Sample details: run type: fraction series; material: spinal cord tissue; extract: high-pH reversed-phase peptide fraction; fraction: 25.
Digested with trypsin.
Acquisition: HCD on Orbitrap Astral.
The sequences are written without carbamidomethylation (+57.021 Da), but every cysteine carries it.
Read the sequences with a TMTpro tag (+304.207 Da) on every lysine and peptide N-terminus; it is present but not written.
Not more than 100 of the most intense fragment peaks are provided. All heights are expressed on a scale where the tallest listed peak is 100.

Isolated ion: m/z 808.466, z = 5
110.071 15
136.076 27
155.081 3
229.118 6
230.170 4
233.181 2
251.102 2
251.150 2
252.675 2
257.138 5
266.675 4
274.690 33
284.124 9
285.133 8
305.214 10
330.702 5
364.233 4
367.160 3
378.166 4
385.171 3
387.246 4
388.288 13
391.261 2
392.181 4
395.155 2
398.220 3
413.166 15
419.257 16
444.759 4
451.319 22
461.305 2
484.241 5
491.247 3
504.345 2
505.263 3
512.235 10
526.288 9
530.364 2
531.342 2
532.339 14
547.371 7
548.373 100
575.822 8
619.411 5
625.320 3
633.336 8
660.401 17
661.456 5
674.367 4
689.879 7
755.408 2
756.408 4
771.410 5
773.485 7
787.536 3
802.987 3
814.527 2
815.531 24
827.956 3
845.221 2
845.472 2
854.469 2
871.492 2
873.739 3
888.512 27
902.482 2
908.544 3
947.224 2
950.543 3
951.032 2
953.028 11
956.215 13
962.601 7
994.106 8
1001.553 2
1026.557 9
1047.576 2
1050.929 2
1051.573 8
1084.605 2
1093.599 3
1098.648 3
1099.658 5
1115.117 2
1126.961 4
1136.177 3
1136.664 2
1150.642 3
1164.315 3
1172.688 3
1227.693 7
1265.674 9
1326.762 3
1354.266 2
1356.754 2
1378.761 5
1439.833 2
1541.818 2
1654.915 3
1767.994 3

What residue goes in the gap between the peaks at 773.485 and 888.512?
Measured gap 115.027 versus residue mass 115.027: a match to aspartate (D).

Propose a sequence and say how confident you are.
NLQLDYVDLYLIHFPVSVKPGEEVIPK (secure)

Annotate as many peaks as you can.
y2 = 548.373 | y2 2+ = 274.690 | imm. Y = 136.076 | b5 = 888.512 | internal-PVSVK = 815.531 | y1 = 451.319 | b3 = 660.401 | b1 = 419.257 | internal-PGEE = 413.166 | imm. H = 110.071 | b2 = 532.339 | b19 3+ = 956.215 | b13 2+ = 953.028 | intact tag = 305.214 | internal-PGEEV = 512.235 | internal-PGE = 284.124 | b8 = 1265.674 | b14 2+ = 1026.557 | b6 = 1051.573 | y13 2+ = 994.106 | internal-HF = 285.133 | b4 = 773.485 | internal-LD = 229.118 | y3 = 661.456 | internal-HF-CO = 257.138 | internal-SVK = 619.411 | b9 = 1378.761 | internal-LDY = 392.181 | y24 3+ = 1126.961 | internal-LIH = 364.233 | internal-DYV = 378.166 | y8 = 1172.688 | b23 3+ = 1093.599 | b12 = 1767.994 | internal-IHF = 398.220 | internal-DLYL = 505.263 | internal-PG = 155.081 | b25 3+ = 1164.315 | y9 2+ = 802.987 | internal-PGEEVI = 625.320 | internal-LDYV = 491.247 | y15 2+ = 1136.177 | b7 = 1150.642 | b11 = 1654.915 | b10 = 1541.818 | b5-NH3 = 871.492 | internal-IH = 251.150 | a1 = 391.261 | y2-NH3 = 531.342 | a2 = 504.345 | y2-H2O = 530.364 | y22 3+ = 1050.929

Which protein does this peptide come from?
Aldo-keto reductase family 1 member C1 (AKR1C1, Q04828), residues 105 to 131 (not unique: other genes encoding it, 1).

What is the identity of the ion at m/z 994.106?
The peak at m/z 994.106 is y13 2+: the last 13 residues (PVSVKPGEEVIPK), charge 2+.